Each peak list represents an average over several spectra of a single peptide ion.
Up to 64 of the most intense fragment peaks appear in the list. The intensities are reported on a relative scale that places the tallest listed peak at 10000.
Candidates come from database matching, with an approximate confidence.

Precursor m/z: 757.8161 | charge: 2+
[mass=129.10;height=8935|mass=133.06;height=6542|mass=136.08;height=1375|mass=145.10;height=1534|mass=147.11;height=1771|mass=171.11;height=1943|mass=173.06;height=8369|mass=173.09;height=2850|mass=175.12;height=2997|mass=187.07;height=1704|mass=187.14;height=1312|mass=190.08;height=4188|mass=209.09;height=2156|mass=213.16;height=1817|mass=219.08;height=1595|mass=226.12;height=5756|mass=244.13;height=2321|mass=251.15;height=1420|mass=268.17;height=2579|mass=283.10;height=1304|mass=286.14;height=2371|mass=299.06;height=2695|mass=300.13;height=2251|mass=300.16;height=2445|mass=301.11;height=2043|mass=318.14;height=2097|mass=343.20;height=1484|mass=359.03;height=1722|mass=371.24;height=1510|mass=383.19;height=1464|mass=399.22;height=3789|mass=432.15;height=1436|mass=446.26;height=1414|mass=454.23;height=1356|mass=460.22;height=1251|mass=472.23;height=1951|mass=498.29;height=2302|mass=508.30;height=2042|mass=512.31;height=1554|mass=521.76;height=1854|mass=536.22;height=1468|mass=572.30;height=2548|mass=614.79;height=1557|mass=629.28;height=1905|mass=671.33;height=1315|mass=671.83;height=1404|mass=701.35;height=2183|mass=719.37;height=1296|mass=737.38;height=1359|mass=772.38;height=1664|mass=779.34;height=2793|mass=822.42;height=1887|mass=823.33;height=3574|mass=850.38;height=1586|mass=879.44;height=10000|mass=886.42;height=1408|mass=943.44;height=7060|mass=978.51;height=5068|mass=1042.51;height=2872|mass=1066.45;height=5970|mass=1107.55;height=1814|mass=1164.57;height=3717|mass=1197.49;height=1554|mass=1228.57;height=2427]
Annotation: {"133.06": "y1 +N", "190.08": "y2 +G", "318.14": "y3 +Q", "244.13": "b2 +DK", "779.34": "b7", "850.38": "b8 +A", "1066.45": "b10 +TD", "1197.49": "b11 +M", "173.06": "y2-NH3", "300.13": "y3-H2O", "301.11": "y3-NH3", "432.15": "y4-NH3", "226.12": "b2-H2O", "536.22": "PSYGM internal", "136.08": "imm. Y"}
Leading candidate: DKPSYGMATDMQGN, 99%
Formula: C61H95N17O24S2; Intensity explained: 29%; Cleavages seen: 7 of 13

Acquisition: The sample comes from Escherichia coli. Dissociation method: HCD.